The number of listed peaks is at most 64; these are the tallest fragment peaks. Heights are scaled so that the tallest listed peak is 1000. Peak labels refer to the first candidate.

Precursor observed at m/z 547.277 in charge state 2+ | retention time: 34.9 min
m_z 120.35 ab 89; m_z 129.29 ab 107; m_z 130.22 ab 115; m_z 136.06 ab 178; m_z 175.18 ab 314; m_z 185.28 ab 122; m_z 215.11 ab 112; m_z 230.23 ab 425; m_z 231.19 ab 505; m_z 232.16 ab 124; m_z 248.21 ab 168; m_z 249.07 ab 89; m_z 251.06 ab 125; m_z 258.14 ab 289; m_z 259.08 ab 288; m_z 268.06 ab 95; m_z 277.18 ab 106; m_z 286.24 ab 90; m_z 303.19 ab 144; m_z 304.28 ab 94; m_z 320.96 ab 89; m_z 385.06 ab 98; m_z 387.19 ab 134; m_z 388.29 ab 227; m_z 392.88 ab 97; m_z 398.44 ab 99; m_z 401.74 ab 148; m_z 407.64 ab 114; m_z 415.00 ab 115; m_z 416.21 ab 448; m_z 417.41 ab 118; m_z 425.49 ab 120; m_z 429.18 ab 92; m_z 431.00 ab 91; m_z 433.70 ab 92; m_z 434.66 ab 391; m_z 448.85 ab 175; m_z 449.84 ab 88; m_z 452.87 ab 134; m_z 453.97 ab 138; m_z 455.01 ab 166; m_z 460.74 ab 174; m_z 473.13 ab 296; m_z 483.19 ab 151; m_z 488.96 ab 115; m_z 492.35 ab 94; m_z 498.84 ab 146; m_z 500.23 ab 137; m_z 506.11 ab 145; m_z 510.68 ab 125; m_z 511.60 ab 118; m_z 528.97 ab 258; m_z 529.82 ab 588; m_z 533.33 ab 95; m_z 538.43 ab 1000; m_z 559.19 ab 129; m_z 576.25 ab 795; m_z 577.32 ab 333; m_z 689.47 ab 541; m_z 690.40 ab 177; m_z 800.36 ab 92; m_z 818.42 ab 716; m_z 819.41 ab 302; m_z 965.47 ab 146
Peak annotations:
175.18 y1+
303.19 y2+
416.21 y3+
576.25 y4+
689.47 y5+
818.42 y6+
965.47 y7+
286.24 y2-NH3+
258.14 b2-H2O+
387.19 b3-H2O+
388.29 b3-NH3+
500.23 b4-H2O+
248.21 a2+
538.43 parent-H2O++
577.32 y4+ M+1
690.40 y5+ M+1
819.41 y6+ M+1
Assignment: QFELC[Carbamidomethyl]LQR (confidence 99%)
PTMs: carbamidomethylation on C5 | Bond coverage: 7 of 7 | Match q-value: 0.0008 | Measured neutral mass: 1092.539 Da

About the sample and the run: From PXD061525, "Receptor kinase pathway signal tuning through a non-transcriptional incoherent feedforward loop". Sampled organism(s): Arabidopsis thaliana. Sample conditions: treatment: CLE45 peptide; material: seedlings; dose: 20 nM; time: 2 h treatment; extract: anti-GFP immunoprecipitate, MAKR5 gel band 60-100 kDa. The digestion used trypsin. Spectra were acquired on Orbitrap Fusion. Expect fragment mass errors of up to 0.5 m/z.